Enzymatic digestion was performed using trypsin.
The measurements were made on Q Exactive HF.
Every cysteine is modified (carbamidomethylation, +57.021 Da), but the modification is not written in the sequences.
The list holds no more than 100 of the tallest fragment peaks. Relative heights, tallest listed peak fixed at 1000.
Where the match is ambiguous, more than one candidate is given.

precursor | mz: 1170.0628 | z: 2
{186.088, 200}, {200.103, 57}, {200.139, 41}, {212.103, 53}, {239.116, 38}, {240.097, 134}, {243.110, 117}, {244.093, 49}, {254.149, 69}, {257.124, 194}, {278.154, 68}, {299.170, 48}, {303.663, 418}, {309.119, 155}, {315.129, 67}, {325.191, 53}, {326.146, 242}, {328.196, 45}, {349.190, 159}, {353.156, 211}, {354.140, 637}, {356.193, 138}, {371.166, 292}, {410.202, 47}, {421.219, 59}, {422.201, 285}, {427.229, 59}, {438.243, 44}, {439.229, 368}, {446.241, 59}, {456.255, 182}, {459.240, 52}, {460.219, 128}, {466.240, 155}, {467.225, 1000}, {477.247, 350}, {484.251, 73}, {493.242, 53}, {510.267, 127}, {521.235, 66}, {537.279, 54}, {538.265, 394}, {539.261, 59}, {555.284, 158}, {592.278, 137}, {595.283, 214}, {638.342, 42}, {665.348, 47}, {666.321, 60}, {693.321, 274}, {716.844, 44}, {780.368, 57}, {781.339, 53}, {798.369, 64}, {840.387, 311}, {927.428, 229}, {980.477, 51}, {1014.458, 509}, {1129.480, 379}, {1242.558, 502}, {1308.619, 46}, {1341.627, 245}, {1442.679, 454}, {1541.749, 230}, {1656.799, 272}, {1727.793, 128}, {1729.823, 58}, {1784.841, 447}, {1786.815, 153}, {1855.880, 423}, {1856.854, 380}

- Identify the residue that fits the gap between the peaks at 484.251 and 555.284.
  The gap equals 71.033 and corresponds to alanine (A), which has a residue mass of 71.037.

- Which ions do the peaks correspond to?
  186.088 b2; 200.103 internal QA; 239.116 b3-H2O; 240.097 b3-NH3; 243.110 internal GAN; 244.093 internal DQ; 257.124 b3; 278.154 y2; 299.170 internal ANI; 315.129 internal DQA; 349.190 y3; 353.156 b4-H2O; 354.140 b4-NH3; 356.193 internal GANI; 371.166 b4; 456.255 a5; 459.240 y4-H2O; 460.219 y4-NH3; 466.240 b5-H2O; 467.225 b5-NH3; 477.247 y4; 484.251 b5; 537.279 b6-H2O; 538.265 b6-NH3; 555.284 b6; 592.278 y5; 595.283 b7-NH3; 665.348 b8-H2O; 666.321 b8-NH3; 693.321 y6; 780.368 b9-H2O; 781.339 b9-NH3; 798.369 b9; 840.387 y7; 927.428 y8; 980.477 b11-H2O; 1014.458 y9; 1129.480 y10; 1242.558 y11; 1308.619 b14-NH3; 1341.627 y12; 1442.679 y13; 1541.749 y14; 1656.799 y15; 1727.793 y16; 1729.823 b18-H2O; 1784.841 y17; 1855.880 y18

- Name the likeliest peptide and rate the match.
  {"QGANIAGADVTVLDSSFTDQAMK": "99%"}

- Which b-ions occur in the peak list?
  b2, b3, b4, b5, b6 and b9.

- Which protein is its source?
  DegV family protein (IGS65_005035, A0AAX1JZH6), residues 103 to 125.